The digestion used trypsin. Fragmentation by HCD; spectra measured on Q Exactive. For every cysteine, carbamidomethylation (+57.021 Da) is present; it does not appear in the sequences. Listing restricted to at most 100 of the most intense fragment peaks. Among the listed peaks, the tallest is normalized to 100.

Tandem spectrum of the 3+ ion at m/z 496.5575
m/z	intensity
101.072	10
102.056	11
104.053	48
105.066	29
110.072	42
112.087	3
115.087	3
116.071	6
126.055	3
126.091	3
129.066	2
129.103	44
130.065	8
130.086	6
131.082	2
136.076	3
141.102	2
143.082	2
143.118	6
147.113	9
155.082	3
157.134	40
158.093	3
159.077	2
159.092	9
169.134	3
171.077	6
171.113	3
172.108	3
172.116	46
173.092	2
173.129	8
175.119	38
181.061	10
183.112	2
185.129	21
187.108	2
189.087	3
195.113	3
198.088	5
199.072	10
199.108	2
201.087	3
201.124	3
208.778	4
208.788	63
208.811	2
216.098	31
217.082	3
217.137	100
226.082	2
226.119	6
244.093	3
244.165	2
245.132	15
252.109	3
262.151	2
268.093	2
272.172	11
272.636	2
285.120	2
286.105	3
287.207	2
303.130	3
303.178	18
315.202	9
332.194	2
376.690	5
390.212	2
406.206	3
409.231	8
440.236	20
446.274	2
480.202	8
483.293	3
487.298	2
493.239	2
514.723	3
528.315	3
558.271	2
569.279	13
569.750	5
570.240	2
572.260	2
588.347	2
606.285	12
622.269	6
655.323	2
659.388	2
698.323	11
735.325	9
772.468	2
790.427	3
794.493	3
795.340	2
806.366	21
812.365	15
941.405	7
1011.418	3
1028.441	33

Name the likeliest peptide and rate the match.
MLSQSENEEHQR
Probability correct: 99%

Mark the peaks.
217.137  a2
104.053  immonium M
110.072  immonium H
175.119  y1
1028.441  y8
440.236  y3
303.178  y2
812.365  y6
245.132  b2
569.279  y4
102.056  immonium E
698.323  y5
101.072  immonium Q
941.405  y7
622.269  y10 2+
569.750  y9-H2O 2+
303.130  SQS internal
514.723  y8 2+
112.087  immonium R-NH3
158.093  y1-NH3
1011.418  y8-NH3
570.240  y9-NH3 2+
795.340  y6-NH3
285.120  SQS-H2O internal

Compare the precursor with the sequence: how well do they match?
Calculated m/z 496.5563 implies an error of +2.4 ppm.

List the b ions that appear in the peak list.
b2.